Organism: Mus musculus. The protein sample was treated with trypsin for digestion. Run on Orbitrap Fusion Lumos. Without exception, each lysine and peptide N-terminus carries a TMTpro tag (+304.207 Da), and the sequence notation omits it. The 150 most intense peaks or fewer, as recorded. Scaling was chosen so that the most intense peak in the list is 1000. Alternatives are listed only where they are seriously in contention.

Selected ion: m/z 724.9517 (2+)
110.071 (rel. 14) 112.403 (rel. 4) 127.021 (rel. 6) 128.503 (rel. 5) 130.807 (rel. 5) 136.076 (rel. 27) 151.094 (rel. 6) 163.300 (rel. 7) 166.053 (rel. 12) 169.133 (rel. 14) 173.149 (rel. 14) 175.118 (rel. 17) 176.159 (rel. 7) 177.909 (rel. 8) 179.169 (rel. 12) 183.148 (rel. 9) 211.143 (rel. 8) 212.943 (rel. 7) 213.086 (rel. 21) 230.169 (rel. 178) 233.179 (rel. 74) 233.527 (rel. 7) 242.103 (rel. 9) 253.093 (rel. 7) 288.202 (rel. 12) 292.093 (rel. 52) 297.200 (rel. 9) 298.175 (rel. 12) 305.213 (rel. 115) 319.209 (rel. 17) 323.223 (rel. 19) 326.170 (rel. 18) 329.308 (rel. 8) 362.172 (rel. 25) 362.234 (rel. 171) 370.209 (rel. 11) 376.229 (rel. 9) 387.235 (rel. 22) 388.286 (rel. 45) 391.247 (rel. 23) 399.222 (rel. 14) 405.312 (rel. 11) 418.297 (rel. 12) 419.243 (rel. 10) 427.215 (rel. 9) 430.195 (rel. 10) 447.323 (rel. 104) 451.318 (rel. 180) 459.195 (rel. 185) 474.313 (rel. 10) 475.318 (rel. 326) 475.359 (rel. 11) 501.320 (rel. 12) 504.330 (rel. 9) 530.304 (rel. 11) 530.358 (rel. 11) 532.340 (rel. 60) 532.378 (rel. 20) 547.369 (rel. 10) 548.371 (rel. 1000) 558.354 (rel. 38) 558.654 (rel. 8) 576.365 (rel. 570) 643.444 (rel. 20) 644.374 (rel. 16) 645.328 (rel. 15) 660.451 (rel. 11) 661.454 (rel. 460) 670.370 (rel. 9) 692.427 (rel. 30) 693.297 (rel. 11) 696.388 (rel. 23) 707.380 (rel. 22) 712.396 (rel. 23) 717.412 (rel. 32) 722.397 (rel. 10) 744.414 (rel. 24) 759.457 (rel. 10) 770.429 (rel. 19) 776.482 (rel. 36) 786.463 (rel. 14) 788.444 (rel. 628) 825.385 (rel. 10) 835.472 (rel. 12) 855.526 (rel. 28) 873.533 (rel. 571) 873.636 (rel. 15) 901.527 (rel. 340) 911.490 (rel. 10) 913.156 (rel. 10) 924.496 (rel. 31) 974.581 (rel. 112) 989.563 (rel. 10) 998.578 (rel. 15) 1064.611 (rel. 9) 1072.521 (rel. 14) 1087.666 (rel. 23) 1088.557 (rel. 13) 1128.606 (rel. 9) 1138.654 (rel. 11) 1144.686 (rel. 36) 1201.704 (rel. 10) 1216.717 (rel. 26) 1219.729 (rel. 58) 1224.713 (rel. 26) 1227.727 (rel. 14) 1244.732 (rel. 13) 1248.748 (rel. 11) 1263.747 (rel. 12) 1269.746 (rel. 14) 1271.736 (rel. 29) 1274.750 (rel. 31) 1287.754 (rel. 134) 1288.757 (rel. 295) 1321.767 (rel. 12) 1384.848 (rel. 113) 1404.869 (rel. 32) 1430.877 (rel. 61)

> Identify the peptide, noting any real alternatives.
GLTPDLPK (99%)

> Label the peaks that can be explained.
451.318 -> y1, 548.371 -> y2, 661.454 -> y3, 776.482 -> y4, 873.533 -> y5, 974.581 -> y6, 1087.666 -> y7, 362.234 -> b1, 475.318 -> b2, 576.365 -> b3, 788.444 -> b5, 901.527 -> b6, 998.578 -> b7, 530.358 -> y2-H2O, 643.444 -> y3-H2O, 759.457 -> y4-NH3, 855.526 -> y5-H2O, 558.354 -> b3-H2O, 770.429 -> b5-H2O, 447.323 -> a2, 183.148 -> internal-LP-CO, 211.143 -> internal-LP, 213.086 -> internal-PD, 326.170 -> internal-PDL, 427.215 -> internal-LTPD, 305.213 -> whole tag